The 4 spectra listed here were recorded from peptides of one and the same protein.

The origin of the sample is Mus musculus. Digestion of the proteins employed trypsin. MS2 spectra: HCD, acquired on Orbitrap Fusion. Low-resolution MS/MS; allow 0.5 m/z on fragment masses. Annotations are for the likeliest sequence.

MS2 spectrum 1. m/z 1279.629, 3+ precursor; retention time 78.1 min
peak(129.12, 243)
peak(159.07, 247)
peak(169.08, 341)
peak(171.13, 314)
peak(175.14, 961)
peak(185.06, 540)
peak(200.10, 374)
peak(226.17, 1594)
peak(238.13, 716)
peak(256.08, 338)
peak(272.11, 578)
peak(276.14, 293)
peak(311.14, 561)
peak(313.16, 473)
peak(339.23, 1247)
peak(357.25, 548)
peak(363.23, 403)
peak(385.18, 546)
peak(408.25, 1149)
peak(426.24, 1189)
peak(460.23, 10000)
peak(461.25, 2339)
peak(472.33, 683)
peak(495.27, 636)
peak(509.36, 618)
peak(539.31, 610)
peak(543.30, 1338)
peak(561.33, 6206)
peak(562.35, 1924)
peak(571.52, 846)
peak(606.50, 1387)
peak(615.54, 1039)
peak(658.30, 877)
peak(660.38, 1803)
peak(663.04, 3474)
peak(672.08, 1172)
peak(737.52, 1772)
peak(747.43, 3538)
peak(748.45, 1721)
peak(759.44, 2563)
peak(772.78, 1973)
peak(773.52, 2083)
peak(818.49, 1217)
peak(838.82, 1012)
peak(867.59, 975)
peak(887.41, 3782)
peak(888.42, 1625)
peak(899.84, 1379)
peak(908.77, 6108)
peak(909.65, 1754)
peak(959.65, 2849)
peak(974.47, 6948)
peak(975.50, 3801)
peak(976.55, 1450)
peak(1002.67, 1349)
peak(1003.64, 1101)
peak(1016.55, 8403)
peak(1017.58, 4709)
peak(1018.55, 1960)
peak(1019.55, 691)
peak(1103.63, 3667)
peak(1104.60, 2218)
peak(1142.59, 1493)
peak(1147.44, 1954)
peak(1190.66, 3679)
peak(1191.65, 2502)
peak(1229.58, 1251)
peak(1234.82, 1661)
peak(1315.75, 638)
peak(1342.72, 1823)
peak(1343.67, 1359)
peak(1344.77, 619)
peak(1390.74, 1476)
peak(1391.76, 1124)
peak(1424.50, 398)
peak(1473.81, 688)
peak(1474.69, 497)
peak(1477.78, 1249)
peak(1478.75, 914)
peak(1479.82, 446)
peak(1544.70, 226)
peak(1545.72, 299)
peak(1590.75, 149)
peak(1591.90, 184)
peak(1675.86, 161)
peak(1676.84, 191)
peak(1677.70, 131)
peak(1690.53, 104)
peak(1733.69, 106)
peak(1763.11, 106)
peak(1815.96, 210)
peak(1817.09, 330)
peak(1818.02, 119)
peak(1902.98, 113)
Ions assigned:
175.14: y(1)
276.14: y(2)
363.23: y(3)
460.23: y(4)
561.33: y(5)
660.38: y(6)
747.43: y(7)
818.49: y(8)
1016.55: y(10)
1103.63: y(11)
1190.66: y(12)
1390.74: y(14)
1477.78: y(15)
1815.96: y(18)
1902.98: y(19)
1147.44: y(23)^2+
272.11: b(2)
385.18: b(3)
472.33: b(4)
543.30: b(5)
759.44: b(7)
887.41: b(9)
974.47: b(10)
1142.59: b(12)
1229.58: b(13)
615.54: b(13)^2+
1342.72: b(14)
672.08: b(14)^2+
1473.81: b(15)
737.52: b(15)^2+
1544.70: b(16)
772.78: b(16)^2+
1675.86: b(17)
838.82: b(17)^2+
1545.72: b(32)^2+
129.12: a(1)
357.25: a(3)
908.77: y(18)^2+ or b(19)-H2O^2+
1002.67: y(20)^2+ or b(21)-H2O^2+
461.25: y(4) isotope
562.35: y(5) isotope
748.45: y(7) isotope
888.42: b(9) isotope
975.50: b(10) isotope
1017.58: y(10) isotope
1104.60: y(11) isotope
1191.65: y(12) isotope
1343.67: b(14) isotope
1391.76: y(14) isotope
1474.69: b(15) isotope
1478.75: y(15) isotope
1676.84: b(17) isotope
Candidates, best first: {"RDISASEGASPASLMAMGTTSPQLSLSSSPTASVTPSTR": "99%"}

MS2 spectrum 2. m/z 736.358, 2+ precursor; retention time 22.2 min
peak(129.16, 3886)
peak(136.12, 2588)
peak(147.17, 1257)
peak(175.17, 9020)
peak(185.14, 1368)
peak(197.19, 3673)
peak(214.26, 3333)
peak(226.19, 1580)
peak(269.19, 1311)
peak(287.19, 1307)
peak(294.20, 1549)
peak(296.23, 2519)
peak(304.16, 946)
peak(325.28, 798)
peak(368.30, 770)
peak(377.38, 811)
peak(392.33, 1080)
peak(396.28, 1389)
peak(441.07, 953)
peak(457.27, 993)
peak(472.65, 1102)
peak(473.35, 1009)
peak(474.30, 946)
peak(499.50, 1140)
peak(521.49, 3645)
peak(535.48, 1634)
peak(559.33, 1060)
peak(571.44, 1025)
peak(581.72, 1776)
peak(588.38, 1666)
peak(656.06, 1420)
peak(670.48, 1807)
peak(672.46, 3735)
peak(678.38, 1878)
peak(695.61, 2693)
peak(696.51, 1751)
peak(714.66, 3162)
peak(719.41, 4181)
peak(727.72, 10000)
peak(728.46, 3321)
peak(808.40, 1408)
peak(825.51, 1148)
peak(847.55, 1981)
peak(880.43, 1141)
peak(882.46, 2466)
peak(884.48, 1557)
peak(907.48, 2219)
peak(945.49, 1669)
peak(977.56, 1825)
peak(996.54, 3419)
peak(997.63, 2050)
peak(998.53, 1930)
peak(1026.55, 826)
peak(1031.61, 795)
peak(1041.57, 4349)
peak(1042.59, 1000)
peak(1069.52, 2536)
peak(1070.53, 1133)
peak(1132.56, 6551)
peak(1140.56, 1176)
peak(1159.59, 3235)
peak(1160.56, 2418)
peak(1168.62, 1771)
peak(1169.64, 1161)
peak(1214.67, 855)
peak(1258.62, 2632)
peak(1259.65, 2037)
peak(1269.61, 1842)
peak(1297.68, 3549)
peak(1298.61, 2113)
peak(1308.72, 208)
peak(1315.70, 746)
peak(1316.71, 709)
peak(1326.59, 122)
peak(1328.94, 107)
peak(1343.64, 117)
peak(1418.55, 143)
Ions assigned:
175.17: y(1)
304.16: y(2)
474.30: y(4)
588.38: y(5)
719.41: y(6)
882.46: y(7)
996.54: y(8)
1159.59: y(9)
1258.62: y(10)
214.26: b(2)
377.38: b(6)^2+
884.48: b(7)
1069.52: b(9)
535.48: b(9)^2+
1168.62: b(10)
1297.68: b(11)
287.19: y(2)-NH3
457.27: y(4)-NH3
197.19: b(2)-NH3
296.23: b(3)-NH3
368.30: b(6)-H2O^2+
1269.61: a(11)
727.72: prec-H2O^2+
136.12: Imm-Y
997.63: y(8) isotope
1070.53: b(9) isotope
1160.56: y(9) isotope
1169.64: b(10) isotope
1259.65: y(10) isotope
1298.61: b(11) isotope
Candidates, best first: {"GRVYNYMNAVER": "99%"}

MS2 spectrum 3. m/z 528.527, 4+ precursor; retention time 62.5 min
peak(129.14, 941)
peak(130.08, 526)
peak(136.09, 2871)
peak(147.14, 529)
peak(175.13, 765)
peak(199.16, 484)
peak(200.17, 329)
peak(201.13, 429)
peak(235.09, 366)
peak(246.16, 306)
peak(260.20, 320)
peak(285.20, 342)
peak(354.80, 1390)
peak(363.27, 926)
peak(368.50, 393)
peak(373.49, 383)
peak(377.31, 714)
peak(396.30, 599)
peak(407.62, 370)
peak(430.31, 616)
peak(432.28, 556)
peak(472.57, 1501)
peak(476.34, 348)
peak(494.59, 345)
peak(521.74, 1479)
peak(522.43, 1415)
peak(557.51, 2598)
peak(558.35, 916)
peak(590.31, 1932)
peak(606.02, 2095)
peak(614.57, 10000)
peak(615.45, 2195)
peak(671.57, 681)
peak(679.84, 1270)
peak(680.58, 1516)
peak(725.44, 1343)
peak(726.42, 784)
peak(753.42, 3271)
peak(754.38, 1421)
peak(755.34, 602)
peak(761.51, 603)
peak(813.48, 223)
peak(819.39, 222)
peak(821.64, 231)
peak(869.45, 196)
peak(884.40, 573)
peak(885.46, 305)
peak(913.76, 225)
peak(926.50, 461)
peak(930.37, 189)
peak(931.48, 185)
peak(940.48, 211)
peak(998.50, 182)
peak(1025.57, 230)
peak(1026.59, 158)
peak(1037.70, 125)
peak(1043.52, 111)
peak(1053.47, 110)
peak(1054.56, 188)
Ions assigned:
175.13: y(1)
430.31: y(4)
472.57: y(8)^2+
521.74: y(9)^2+
557.51: y(10)^2+
614.57: y(11)^2+
679.84: y(12)^2+
761.51: y(13)^2+
476.34: b(4)
590.31: b(5)
753.42: b(6)
377.31: b(6)^2+
884.40: b(7)
998.50: b(8)
926.50: y(8)-NH3
1025.57: y(9)-NH3
285.20: a(3)
725.44: a(6)
136.09: Imm-Y
754.38: b(6) isotope
885.46: b(7) isotope
1026.59: y(9)-NH3 isotope
Candidates, best first: {"GRVYNYMNAVERDLAALR": "99%"}

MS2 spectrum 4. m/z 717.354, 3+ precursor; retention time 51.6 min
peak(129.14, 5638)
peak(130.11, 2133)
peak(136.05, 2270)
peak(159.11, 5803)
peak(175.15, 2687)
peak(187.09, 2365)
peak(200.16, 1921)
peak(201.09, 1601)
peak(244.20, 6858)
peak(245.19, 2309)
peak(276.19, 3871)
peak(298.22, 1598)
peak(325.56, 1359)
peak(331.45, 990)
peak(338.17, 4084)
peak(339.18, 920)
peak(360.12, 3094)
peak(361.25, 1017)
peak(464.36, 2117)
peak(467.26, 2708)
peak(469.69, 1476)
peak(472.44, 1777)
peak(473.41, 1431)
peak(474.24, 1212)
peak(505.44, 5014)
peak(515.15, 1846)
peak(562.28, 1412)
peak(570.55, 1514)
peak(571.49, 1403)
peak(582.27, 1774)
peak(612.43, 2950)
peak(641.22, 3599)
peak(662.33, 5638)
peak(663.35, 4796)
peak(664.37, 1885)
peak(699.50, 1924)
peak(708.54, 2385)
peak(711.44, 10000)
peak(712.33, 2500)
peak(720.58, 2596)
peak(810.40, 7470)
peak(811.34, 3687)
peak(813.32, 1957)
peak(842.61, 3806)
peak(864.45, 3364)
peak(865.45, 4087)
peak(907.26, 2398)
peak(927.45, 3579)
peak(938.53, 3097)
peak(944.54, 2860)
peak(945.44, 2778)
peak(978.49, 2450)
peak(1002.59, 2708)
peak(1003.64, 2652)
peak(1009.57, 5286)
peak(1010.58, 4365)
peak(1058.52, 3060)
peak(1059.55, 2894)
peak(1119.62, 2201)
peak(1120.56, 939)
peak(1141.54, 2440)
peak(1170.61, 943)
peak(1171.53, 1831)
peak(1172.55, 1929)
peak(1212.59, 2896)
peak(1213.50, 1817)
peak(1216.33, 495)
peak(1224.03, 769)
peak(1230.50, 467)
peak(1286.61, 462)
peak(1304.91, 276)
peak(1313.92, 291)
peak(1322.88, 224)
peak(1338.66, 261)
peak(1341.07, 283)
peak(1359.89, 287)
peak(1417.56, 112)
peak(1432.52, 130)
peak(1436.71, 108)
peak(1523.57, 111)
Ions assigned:
175.15: y(1)
338.17: y(2)
467.26: y(3)
582.27: y(4)
810.40: y(6)
938.53: y(7)
469.69: y(7)^2+
1009.57: y(8)
505.44: y(8)^2+
612.43: y(10)^2+
1338.66: y(11)
641.22: y(16)^3+
927.45: b(8)
464.36: b(8)^2+
515.15: b(9)^2+
1141.54: b(10)
1212.59: b(11)
720.58: b(13)^2+
842.61: b(15)^2+
907.26: b(16)^2+
136.05: Imm-Y
811.34: y(6) isotope
1213.50: b(11) isotope
Candidates, best first: {"NDANRLQDTIAKVEDEYR": "99%"}

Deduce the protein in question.
Cytospin-A (Specc1l, Q2KN98).

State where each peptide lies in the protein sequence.
NDANRLQDTIAKVEDEYR (636-653), GRVYNYMNAVER (806-817), GRVYNYMNAVERDLAALR (806-823), RDISASEGASPASLMAMGTTSPQLSLSSSPTASVTPSTR (954-992).

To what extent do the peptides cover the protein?
75 of its 1118 residues (7%).